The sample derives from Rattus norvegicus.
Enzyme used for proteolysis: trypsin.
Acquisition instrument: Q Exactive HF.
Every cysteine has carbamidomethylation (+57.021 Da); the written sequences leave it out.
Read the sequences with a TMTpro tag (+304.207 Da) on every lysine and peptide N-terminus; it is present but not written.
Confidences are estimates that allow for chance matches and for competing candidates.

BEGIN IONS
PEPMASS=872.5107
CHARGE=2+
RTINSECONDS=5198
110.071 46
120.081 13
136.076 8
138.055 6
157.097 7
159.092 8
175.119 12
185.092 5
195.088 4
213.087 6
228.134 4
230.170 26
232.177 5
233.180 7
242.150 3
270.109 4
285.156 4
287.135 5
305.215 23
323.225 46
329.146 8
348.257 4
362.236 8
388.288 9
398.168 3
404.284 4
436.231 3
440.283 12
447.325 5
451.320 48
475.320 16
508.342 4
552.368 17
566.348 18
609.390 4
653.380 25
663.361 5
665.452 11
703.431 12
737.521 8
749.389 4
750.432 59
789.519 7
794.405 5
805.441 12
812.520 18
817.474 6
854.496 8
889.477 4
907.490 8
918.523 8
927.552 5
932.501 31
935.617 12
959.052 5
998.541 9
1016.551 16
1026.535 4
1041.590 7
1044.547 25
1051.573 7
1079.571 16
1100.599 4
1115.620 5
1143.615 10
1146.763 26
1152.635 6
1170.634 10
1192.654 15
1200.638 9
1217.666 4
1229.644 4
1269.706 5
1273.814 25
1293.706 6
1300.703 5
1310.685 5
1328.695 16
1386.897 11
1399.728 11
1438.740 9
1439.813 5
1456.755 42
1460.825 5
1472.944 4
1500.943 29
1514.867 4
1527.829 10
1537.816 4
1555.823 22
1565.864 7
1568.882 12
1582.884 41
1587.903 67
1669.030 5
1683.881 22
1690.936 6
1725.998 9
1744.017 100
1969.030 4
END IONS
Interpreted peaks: y1 = 451.32, y2 = 552.37, y3 = 665.45, y4 = 812.52, y5 = 927.55, y6 = 1041.59, y7 = 1170.63, y8 = 1269.71, b1 = 362.24, b2 = 475.32, b4 = 703.43, b5 = 817.47, b6 = 932.50, b7 = 1079.57, b8 = 1192.65, b9 = 1293.71, a2 = 447.33, a7 = 1051.57, prec = 1744.02, immonium F = 120.08, whole tag = 305.22
Interpretation: GLVENDFLTK
Match probability: 0.99
Other possibilities: none
Mods: only the fixed ones; Formula: C67[13C]14H132N14[15N]4O23; Error: +0.3 ppm; Matched intensity: 28%; Order not shown by the fragments: none